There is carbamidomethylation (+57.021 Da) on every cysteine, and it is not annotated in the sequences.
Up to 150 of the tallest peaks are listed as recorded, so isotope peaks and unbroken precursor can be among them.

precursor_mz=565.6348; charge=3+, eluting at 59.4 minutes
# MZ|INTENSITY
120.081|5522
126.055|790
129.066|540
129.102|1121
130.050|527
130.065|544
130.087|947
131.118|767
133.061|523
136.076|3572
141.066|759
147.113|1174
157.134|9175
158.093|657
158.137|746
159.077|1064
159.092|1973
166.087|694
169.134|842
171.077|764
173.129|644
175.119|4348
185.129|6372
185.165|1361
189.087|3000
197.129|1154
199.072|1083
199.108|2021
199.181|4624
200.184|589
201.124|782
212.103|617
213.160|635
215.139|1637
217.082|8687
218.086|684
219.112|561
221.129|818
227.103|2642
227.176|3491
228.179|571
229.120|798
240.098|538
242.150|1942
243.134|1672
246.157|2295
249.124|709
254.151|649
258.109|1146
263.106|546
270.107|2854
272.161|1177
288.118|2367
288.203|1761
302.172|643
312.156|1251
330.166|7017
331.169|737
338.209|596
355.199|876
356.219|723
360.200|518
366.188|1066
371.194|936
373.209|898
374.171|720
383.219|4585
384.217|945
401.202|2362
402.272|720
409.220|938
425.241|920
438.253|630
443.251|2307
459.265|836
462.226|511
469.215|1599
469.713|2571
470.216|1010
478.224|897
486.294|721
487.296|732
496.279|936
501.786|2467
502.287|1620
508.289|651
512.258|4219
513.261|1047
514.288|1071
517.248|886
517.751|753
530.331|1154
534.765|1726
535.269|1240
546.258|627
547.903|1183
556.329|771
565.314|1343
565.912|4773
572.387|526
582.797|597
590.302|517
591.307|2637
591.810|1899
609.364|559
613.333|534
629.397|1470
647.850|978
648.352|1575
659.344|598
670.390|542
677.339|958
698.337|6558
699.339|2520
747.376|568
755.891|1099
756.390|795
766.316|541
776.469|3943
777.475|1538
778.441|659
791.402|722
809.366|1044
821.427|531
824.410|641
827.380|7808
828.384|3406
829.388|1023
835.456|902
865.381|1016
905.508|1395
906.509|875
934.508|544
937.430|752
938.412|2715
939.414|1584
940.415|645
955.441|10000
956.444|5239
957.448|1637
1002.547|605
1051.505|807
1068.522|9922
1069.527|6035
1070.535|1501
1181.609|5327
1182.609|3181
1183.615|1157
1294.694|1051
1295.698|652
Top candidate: LASEILLQEWEHAR 99%
Mods: none | Chemical formula: C76H119N21O23 | Calculated monoisotopic mass: 1693.8788 Da | Error: +2.2 ppm | Share of listed intensity explained: 71% | Bond coverage: 13 of 13 | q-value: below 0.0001 | Residues the ladder does not order: none
Ions assigned: y1 175.119, y2 246.157, y3 383.219, y4 512.258, y5 698.337, y6 827.380, y7 955.441, y7^2+ 478.224, y8 1068.522, y8^2+ 534.765, y9 1181.609, y9^2+ 591.307, y10 1294.694, y10^2+ 647.850, y12^2+ 755.891, y13^2+ 791.402, b2 185.129, b3 272.161, b4 401.202, b5 514.288, y1-NH3 158.093, y3-NH3 366.188, y6-H2O 809.366, y7-H2O 937.430, y7-NH3 938.412, y7-H2O^2+ 469.215, y7-NH3^2+ 469.713, y8-NH3 1051.505, y9-NH3^2+ 582.797, y12-NH3^2+ 747.376, b3-H2O 254.151, b5-H2O 496.279, b6-H2O 609.364, a2 157.134, a4 373.209, a5 486.294, internal AS-H2O 141.066, internal AS 159.077, internal SE-CO 189.087, internal SE-H2O 199.072, internal IL-CO 199.181, internal EI-CO 215.139, internal SE 217.082, internal IL 227.176, internal QE-H2O 240.098, internal LQ 242.150, internal EI 243.134, internal QE 258.109, internal ASE-H2O 270.107, internal ASE 288.118, internal SEI-H2O 312.156, internal SEI 330.166, internal EIL-H2O 338.209, internal EIL 356.219, internal LQE 371.194, internal SEIL 443.251, imm(W) 159.092, a2 13C 158.137, internal IL-CO 13C 200.184, internal SE 13C 218.086, internal IL 13C 228.179, internal SEI 13C 331.169, y7-NH3^2+ 13C 470.216, y4 13C 513.261, y8^2+ 13C 535.269, y9^2+ 13C 591.810, y5 13C 699.339, y12^2+ 13C 756.390, y6 13C 828.384, y6 13C2 829.388, y7-NH3 13C 939.414, y7-NH3 13C2 940.415, y7 13C 956.444, y7 13C2 957.448, y8 13C 1069.527, y8 13C2 1070.535, y9 13C 1182.609, y9 13C2 1183.615, y10 13C 1295.698

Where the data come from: Enzymatic digestion was performed using trypsin. Frag. method: HCD.